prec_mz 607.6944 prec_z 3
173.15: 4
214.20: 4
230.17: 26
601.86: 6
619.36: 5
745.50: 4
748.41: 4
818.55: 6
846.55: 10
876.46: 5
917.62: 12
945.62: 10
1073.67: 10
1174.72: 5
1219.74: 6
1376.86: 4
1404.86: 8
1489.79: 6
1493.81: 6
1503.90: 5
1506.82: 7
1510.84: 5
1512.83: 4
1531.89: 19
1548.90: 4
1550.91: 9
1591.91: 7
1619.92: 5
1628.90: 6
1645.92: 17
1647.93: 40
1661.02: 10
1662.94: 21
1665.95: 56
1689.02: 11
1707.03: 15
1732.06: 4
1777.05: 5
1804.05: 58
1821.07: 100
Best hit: [TMT6plex]-GTK[TMT6plex]TVQEK[TMT6plex]EN
How sure: probable, 90%
Mods: a TMT 6/10/11-plex tag on the N-terminus, a TMT 6/10/11-plex tag on K3 and a TMT 6/10/11-plex tag on K8
Formula: C70[13C]12H140N17[15N]3O25
Matched intensity: 40%
Cleavages seen: 6 of 9
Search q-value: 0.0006
Protein: Large ribosomal subunit protein uL2 (RPL8, P62917)
Residues: 248-257
Precursor neutral mass: 1820.061 Da
What each peak is:
m/z 230.17: tag ion
m/z 601.86: b7 2+
m/z 619.36: y3
m/z 745.50: b3
m/z 748.41: y4
m/z 818.55: a4
m/z 846.55: b4
m/z 876.46: y5
m/z 917.62: a5
m/z 945.62: b5
m/z 1073.67: b6
m/z 1661.02: a9
m/z 1689.02: b9
m/z 1821.07: parent

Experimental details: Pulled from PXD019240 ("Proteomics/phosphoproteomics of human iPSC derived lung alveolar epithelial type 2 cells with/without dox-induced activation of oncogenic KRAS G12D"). organism=Homo sapiens. Peptides were generated by digestion with trypsin. Data acquired on Q Exactive HF-X. The software merged each recognised isotope cluster into one peak at charge 1.